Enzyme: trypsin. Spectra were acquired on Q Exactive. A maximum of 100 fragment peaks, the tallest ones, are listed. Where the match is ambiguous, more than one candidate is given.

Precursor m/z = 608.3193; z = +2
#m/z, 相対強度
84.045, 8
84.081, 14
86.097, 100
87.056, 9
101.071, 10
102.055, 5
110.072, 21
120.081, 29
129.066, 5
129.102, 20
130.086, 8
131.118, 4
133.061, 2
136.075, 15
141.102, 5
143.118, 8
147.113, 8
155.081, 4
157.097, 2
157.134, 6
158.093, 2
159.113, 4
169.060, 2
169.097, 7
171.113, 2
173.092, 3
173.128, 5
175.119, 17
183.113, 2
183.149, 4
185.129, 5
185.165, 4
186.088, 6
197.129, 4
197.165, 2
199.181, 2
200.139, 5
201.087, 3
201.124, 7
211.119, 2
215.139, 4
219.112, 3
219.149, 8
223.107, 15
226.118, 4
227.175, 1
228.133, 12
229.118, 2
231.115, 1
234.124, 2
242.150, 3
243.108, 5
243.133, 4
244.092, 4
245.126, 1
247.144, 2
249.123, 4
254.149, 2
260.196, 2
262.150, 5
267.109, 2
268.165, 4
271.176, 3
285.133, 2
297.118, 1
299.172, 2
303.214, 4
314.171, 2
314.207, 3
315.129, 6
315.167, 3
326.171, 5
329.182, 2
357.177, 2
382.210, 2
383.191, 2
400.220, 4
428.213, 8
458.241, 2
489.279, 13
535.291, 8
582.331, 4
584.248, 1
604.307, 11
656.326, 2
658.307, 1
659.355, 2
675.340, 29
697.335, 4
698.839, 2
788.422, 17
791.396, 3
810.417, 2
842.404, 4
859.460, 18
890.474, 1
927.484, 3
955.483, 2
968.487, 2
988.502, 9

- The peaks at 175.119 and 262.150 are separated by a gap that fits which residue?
  Observed difference: 87.031. Matching residue: serine (S). Residue mass: 87.032.

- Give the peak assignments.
  175.119 is y1 | 262.150 is y2 | 489.279 is y4 | 604.307 is y5 | 675.340 is y6 | 788.422 is y7 | 859.460 is y8 | 988.502 is y9 | 228.133 is b3 | 357.177 is b4 | 428.213 is b5 | 158.093 is y1-NH3 | 245.126 is y2-NH3 | 87.056 is a2 | 200.139 is a3 | 329.182 is a4 | 400.220 is a5 | 314.171 is int(IEA) | 315.129 is int(ADQ) | 315.167 is int(QVS) | 84.045 is immonium E-H2O | 86.097 is immonium L/I | 101.071 is immonium Q | 102.055 is immonium E

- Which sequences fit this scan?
  #1 GGIEAIADQVSR (0.99)

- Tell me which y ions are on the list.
  y1, y2, y4, y5, y6, y7, y8 and y9.

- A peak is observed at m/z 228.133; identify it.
  m/z 228.133 is due to b3, that is, the first 3 residues (GGI), charge 1+.

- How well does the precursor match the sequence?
  Theoretical m/z 608.3200; mass error -1.2 ppm.